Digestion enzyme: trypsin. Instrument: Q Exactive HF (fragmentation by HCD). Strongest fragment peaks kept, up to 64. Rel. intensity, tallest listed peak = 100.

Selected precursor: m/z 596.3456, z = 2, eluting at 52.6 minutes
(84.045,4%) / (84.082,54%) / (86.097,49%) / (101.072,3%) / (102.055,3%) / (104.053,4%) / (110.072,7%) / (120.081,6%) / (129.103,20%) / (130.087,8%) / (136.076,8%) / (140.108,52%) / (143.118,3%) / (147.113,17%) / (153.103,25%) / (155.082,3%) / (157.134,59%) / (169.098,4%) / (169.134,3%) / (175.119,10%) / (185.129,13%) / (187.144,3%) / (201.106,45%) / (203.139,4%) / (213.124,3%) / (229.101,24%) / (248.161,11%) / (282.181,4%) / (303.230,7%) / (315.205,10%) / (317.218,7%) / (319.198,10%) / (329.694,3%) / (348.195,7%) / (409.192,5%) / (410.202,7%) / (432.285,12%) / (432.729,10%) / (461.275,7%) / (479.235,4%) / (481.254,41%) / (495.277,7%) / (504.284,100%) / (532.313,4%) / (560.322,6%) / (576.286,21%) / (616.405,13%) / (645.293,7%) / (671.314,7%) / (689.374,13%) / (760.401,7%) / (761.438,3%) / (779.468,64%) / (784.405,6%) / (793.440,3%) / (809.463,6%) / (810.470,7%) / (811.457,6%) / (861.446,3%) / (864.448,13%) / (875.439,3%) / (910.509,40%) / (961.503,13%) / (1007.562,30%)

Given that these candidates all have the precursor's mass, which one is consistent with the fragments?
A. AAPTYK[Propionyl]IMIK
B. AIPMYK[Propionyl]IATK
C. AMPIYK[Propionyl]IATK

B - AIPMYK[Propionyl]IATK. Ion matches (b and y): 1 for A, 13 for B and 8 for C.

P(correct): 90%
Fragment ions: 147.113 [y1]; 248.161 [y2]; 319.198 [y3]; 432.285 [y4]; 616.405 [y5]; 779.468 [y6]; 910.509 [y7]; 1007.562 [y8]; 504.284 [y8++]; 185.129 [b2]; 282.181 [b3]; 576.286 [b5]; 760.401 [b6]; 129.103 [y1-H2O]; 130.087 [y1-NH3]; 495.277 [y8-H2O++]; 157.134 [a2]; 201.106 [int(PM-CO)]; 229.101 [int(PM)]; 348.195 [int(YK[Propionyl])]; 461.275 [int(YK[Propionyl]I)]; 479.235 [int(MYK[Propionyl])]; 532.313 [int(YK[Propionyl]IA)]; 689.374 [int(PMYK[Propionyl]I)]; 84.082 [Imm-K-NH3]; 86.097 [Imm-L/I]; 104.053 [Imm-M]; 136.076 [Imm-Y]